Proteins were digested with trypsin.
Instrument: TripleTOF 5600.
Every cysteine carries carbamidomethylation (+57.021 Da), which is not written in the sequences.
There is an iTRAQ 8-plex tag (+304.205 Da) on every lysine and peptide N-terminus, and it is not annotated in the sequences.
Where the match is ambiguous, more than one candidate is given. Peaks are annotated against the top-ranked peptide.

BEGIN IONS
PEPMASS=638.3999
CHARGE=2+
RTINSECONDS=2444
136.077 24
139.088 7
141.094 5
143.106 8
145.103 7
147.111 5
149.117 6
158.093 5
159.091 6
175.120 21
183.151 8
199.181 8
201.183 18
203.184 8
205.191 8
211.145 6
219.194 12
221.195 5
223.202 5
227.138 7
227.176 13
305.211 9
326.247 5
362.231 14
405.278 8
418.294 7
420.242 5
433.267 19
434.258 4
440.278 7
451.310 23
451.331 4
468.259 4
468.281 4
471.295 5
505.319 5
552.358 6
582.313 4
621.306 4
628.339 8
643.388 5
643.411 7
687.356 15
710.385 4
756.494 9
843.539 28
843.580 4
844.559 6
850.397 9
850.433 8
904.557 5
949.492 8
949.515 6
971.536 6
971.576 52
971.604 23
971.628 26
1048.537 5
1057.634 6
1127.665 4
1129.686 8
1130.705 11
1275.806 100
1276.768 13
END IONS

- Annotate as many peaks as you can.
  1275.806 p
843.539 y7
175.120 y1
433.267 b2
362.231 b1
305.211 tag ion
756.494 b5
405.278 a2
643.411 b4
158.093 y1-NH3

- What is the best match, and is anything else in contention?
  GAPLLFVVR 0.90

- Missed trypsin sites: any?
  No.

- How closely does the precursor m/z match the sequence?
  m/z calculated: 638.4081. Resulting error: -12.9 ppm.